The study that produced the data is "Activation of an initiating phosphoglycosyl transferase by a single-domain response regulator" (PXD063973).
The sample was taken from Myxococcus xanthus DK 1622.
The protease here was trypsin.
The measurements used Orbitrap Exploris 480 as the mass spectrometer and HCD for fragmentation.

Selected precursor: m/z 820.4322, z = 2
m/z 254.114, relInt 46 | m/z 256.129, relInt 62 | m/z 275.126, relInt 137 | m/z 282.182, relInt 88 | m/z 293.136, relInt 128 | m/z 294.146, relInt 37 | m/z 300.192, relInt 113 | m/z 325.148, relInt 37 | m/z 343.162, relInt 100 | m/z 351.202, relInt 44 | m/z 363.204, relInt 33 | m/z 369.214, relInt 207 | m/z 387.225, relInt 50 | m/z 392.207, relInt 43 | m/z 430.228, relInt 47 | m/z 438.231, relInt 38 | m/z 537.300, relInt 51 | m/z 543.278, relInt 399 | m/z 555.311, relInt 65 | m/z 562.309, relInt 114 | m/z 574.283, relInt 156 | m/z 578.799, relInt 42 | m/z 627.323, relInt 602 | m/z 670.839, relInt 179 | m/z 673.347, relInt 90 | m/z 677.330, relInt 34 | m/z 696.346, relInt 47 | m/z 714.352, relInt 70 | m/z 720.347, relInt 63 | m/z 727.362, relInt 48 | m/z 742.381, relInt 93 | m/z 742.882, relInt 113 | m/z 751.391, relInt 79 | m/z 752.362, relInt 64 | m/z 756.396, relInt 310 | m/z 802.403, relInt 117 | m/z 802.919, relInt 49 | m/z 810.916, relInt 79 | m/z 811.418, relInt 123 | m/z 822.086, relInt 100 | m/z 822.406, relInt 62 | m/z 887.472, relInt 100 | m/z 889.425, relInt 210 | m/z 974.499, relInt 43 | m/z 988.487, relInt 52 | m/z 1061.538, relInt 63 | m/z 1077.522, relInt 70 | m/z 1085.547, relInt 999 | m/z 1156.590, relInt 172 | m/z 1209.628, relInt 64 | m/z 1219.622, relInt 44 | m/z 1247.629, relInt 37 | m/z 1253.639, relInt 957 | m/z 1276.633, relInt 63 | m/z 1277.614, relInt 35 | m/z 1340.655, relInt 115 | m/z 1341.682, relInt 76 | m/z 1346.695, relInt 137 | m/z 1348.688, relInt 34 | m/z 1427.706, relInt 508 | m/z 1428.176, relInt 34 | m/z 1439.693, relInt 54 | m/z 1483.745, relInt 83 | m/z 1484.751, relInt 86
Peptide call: LVSSPAPVSEVGSGPEK (prob. 99%)
Molecular formula: C71H118N18O26
Share of listed intensity explained: 68%
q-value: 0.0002
Source protein: PspA/IM30 family protein (MXAN_5703, Q1D0I2)
Position in protein: 220-236
Measured neutral mass: 1638.850 Da
Peptide ends: one end was not made by the enzyme
Order not fixed by the main ion series: L1-V2, G12-S13, G14-K17
Peaks accounted for: 256.129 internal SPA; 282.182 b3-H2O; 300.192 b3; 343.162 internal SSPA; 369.214 b4-H2O; 387.225 b4; 430.228 y4; 537.300 b6-H2O; 543.278 y11^2+; 555.311 b6; 574.283 y6; 578.799 y12^2+; 627.323 y13^2+; 670.839 y14^2+; 673.347 y7; 714.352 y15^2+; 802.403 y8; 811.418 parent-H2O^2+; 889.425 y9; 988.487 y10; 1085.547 y11; 1156.590 y12; 1253.639 y13; 1340.655 y14; 1346.695 b15-H2O; 1427.706 y15